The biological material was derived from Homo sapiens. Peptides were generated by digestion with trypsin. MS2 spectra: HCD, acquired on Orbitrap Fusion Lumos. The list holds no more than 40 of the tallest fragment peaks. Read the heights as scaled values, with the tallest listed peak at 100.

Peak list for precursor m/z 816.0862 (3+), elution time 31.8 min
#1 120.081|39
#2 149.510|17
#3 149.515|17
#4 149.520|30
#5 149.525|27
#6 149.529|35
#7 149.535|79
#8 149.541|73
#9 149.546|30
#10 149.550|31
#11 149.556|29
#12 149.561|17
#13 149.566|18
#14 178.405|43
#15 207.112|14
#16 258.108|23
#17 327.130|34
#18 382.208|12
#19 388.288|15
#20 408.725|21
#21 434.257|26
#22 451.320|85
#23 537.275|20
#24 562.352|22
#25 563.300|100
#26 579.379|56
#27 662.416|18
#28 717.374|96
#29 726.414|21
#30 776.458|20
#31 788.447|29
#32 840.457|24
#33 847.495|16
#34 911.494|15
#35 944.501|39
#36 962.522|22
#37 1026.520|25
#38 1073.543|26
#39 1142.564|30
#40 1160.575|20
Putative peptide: (tmtpro)-EEPGVQESFLDANM(ox)QK(tmtpro) - 99%
Chemical formula: C93[13C]14H170N22[15N]4O36S | Precursor mass error: +1.0 ppm | Explained intensity: 56% | Bond coverage: 12 of 15 | Organism: Homo sapiens | Neutral mass: 2445.237 Da | Stretches of unproven order: P3-G4, V5-Q6, F9-L10
Assignments:
ion	m/z
y1	451.320
y2	579.379
y3	726.414
y4	840.457
y5	911.494
y6	1026.520
b1	434.257
b2	563.300
b4	717.374
b6	944.501
b7	1073.543
b8	1160.575
y2-NH3	562.352
y3-CH4SO	662.416
y4-CH4SO	776.458
y5-CH4SO	847.495
y6-CH4SO	962.522
b8-H2O	1142.564
internal-QE	258.108
internal-PGVQ	382.208
imm F	120.081